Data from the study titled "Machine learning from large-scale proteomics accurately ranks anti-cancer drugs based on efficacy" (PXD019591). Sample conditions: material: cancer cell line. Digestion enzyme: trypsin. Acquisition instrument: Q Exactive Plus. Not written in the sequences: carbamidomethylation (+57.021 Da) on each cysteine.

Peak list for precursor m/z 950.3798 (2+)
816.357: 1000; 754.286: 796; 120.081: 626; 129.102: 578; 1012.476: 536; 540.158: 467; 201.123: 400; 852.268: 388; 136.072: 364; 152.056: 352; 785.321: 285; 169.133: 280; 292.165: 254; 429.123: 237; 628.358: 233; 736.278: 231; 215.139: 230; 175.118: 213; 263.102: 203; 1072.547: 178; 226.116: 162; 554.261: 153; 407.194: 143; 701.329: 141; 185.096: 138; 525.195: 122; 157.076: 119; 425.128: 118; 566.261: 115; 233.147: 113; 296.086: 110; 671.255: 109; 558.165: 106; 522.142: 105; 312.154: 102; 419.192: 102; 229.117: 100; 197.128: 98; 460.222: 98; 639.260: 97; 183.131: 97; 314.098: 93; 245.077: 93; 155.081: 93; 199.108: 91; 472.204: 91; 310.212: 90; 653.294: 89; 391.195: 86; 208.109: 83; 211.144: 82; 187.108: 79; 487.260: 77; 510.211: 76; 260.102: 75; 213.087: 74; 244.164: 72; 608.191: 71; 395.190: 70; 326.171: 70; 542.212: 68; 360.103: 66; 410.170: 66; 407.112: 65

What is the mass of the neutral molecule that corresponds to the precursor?
Applying (m/z − 1.00728) × 2 yields 1898.745 Da.

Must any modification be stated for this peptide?
Yes. Reportable: phosphorylation on S10.

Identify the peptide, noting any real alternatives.
YKDFFDPVES(ph)DEDIT, 0.99

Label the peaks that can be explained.
120.081 = Imm-F | 215.139 = y(2)-H2O | 233.147 = y(2) | 292.165 = b(2) | 312.154 = int. DPV | 326.171 = int. PVE | 360.103 = int. DED | 391.195 = int. KDF | 407.194 = b(3) | 410.170 = int. DFF | 525.195 = int. DFFD | 554.261 = b(4) | 701.329 = b(5) | 785.321 = b(13)-H3PO4++ | 816.357 = b(6) | 1012.476 = b(8)

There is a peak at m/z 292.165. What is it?
Peak m/z 292.165 -> b(2): the first 2 residues (YK), charge 1+.